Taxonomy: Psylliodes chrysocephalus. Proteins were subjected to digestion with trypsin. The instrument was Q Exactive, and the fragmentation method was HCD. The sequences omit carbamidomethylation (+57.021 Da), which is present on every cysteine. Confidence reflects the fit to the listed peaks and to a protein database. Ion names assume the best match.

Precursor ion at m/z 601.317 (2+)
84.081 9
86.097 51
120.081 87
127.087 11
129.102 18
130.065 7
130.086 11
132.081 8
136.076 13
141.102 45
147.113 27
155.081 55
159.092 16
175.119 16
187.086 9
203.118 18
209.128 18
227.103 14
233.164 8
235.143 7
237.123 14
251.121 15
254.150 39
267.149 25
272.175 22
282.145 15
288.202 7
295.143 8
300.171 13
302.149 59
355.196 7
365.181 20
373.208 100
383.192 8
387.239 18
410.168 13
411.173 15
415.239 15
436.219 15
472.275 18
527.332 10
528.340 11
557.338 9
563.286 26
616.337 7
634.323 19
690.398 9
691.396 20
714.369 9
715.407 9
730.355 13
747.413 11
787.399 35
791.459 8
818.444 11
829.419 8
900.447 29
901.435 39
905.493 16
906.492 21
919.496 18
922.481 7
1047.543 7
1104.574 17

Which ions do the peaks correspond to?
147.113: y1+
373.208: y3+
472.275: y4+
787.399: y6+
1047.543: y8+
1104.574: y9+
155.081: b2+
302.149: b3+
730.355: b6+
829.419: b7+
129.102: y1-H2O+
130.086: y1-NH3+
355.196: y3-H2O+
127.087: a2+
227.103: int(PE)
272.175: int(LW-CO)
300.171: int(LW)
84.081: imm K-NH3
86.097: imm L/I
120.081: imm F
159.092: imm W

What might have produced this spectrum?
PGFLWEVPEK [very strong, 99%]

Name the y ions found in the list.
y1, y3, y4, y6, y8 and y9.

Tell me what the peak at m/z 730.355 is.
m/z 730.355 is labelled b6+, which refers to the first 6 residues (PGFLWE), charge 1+.